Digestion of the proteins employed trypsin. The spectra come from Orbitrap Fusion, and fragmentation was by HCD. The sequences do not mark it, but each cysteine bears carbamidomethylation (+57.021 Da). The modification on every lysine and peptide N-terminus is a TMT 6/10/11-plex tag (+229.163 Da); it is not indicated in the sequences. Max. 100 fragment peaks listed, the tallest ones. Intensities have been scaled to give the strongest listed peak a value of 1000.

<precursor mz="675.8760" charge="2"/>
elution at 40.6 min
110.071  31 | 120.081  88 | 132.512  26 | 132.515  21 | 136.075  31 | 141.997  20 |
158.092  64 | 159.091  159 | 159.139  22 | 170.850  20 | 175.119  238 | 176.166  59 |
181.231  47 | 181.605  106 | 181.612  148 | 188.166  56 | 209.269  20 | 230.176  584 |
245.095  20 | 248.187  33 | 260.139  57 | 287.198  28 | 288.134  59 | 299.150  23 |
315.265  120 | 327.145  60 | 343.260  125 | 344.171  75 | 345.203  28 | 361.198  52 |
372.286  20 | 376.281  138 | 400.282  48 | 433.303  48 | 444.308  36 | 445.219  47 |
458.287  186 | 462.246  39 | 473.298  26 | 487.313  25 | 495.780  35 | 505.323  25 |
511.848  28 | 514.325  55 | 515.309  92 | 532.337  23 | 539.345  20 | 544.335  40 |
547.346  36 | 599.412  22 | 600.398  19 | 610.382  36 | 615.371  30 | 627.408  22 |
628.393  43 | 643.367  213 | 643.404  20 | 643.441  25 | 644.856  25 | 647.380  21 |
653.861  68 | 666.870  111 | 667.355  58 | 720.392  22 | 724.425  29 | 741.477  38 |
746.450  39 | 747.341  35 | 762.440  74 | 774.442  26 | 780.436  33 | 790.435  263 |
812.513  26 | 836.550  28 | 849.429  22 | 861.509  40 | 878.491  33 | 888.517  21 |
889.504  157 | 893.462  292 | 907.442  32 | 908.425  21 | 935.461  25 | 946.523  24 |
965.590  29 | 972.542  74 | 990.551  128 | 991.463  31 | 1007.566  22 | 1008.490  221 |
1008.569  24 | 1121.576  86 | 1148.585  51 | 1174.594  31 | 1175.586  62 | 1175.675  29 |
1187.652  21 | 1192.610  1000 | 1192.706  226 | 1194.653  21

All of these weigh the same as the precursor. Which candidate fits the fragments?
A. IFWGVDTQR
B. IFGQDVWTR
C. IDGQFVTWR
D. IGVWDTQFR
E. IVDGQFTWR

Final answer: C, IDGQFVTWR. How many b and y ions does each candidate match? 3 for A, 7 for B, 12 for C, 4 for D and 7 for E.

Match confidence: near certain
Identified fragments:
120.081	imm F
158.092	y1-NH3
159.091	imm W
175.119	y1
315.265	a1
343.260	b1
344.171	y2-NH3
361.198	y2
445.219	y3-NH3
458.287	b2
462.246	y3
487.313	a3
515.309	b3
615.371	a4
643.367	b4
666.870	precursor-H2O++
667.355	precursor-NH3++
762.440	a5
790.435	b5
861.509	a6
889.504	b6
893.462	y7
972.542	b7-H2O
990.551	b7
991.463	y8-NH3
1008.490	y8